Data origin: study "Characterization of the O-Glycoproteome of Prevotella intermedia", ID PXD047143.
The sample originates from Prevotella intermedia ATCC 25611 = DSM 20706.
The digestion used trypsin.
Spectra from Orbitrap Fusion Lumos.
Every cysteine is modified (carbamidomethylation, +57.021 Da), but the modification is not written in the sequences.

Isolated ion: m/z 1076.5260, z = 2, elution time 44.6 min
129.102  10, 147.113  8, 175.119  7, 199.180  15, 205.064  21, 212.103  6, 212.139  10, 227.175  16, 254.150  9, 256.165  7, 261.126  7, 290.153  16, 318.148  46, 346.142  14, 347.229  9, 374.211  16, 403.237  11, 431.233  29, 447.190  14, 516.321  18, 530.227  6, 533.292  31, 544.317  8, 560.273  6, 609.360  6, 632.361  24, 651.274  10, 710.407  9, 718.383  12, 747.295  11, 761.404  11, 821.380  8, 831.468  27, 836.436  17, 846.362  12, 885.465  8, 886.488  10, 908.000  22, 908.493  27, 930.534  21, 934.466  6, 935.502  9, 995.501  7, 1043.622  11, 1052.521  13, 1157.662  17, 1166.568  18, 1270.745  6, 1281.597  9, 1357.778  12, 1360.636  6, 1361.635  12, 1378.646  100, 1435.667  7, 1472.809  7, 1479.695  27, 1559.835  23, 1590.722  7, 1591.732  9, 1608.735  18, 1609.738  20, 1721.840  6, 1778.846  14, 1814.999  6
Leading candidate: LIM(ox)GLETPDNGSFEVGETVK
Confidence: 99%
Other contenders: nothing close
Theoretical neutral mass: 2151.0406 Da | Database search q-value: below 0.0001 | From protein: Energy-dependent translational throttle protein EttA (ettA, A0A246EX97) | Residues: 379-398 | Precursor neutral mass: 2151.037 Da | Order not fixed by the main ion series: S12-F13, G16-E17, T18-V19
Assignments: 147.113 = y1 +K; 347.229 = y3 +TV; 533.292 = y5 +GE; 632.361 = y6 +V; 761.404 = y7 +E; 995.501 = y9 +SF; 1052.521 = y10 +G; 1166.568 = y11 +N; 1281.597 = y12 +D; 1378.646 = y13 +P; 1479.695 = y14 +T; 1608.735 = y15 +E; 1778.846 = y17 +GL; 227.175 = b2 +LI; 374.211 = b3 +M(ox); 431.233 = b4 +G; 544.317 = b5 +L; 129.102 = y1-H2O; 1360.636 = y13-H2O; 1590.722 = y15-H2O; 609.360 = b6-CH4SO; 710.407 = b7-CH4SO; 199.180 = a2; 403.237 = a4; 516.321 = a5; 205.064 = int(M(ox)G); 261.126 = int(IM(ox)); 318.148 = int(IM(ox)G); 447.190 = int(M(ox)GLE); 1591.732 = y15-H2O M+1; 1609.738 = y15 M+1